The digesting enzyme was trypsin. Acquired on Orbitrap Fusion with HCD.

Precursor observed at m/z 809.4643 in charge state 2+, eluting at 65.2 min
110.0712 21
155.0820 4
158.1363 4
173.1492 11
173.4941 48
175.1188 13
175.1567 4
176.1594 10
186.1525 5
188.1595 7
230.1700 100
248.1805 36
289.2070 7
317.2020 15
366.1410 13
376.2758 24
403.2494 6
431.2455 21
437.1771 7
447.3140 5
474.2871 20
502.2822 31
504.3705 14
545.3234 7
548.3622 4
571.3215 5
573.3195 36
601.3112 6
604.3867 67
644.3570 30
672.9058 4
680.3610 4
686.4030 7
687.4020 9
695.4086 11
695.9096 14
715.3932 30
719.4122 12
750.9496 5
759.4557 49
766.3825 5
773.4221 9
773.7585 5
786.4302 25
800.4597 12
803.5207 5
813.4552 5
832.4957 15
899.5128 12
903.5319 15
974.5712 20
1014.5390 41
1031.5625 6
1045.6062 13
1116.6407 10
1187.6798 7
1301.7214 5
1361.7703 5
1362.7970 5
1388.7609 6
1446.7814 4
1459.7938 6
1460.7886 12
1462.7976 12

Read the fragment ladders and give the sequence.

The precursor is at m/z 809.4643, its charge is 2+, and its neutral mass is 1616.914 Da.

y series read C-terminus first; origin at water plus a proton (19.018):
y1 376.2758: +357.2580 = K(+229.16)
y? 604.3867: +228.1109 = a gap that may be D + L/I, or E + V, or M + P (this step gives no order)
y? 719.4122: +115.0255 = D
y? 832.4957: +113.0835 = L/I
y? 903.5319: +71.0362 = A
y? 974.5712: +71.0393 = A
y? 1045.6062: +71.0350 = A
y? 1116.6407: +71.0345 = A
y? 1187.6798: +71.0391 = A
y? 1301.7214: +114.0416 = N
What is left from the last y ion to MH+: 316.20 = S with the terminal +229.16

The b series is read from the N-terminus and starts from a proton (1.007):
b1 317.2020: +316.1947 = S with the terminal +229.16
b2 431.2455: +114.0435 = N
b3 502.2822: +71.0367 = A
b4 573.3195: +71.0373 = A
b5 644.3570: +71.0375 = A
b6 715.3932: +71.0362 = A
b7 786.4302: +71.0370 = A
b8 899.5128: +113.0826 = L/I
b9 1014.5390: +115.0262 = D
Beyond the last b ion, up to the whole peptide (MH+, less water): 585.37 = residues not identified by this step

Sequence with mass gaps: (tmt)-SNAAAAALD<228.1109>K(tmt). L stands for leucine or isoleucine, which have the same mass.

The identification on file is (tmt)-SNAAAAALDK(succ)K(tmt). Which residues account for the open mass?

The gap of 228.1109 is K(succ), calculated 228.111.
The whole peptide comes to 1616.914 Da, against 1616.914 measured.

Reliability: strong
Fragment annotation:
  230.1700 cleaved tag
  604.3867 y2
  1014.5390 b9
  573.3195 b4
  502.2822 b3
  644.3570 b5
  715.3932 b6
  786.4302 b7
  376.2758 y1
  431.2455 b2
  474.2871 a3
  974.5712 y6
  317.2020 b1
  903.5319 y5
  832.4957 y4
  1045.6062 y7
  899.5128 b8
  800.4597 p-H2O++
  719.4122 y3
  1116.6407 y8
  687.4020 a6
  545.3234 a4
  289.2070 a1
  1187.6798 y9
  403.2494 a2
  1301.7214 y10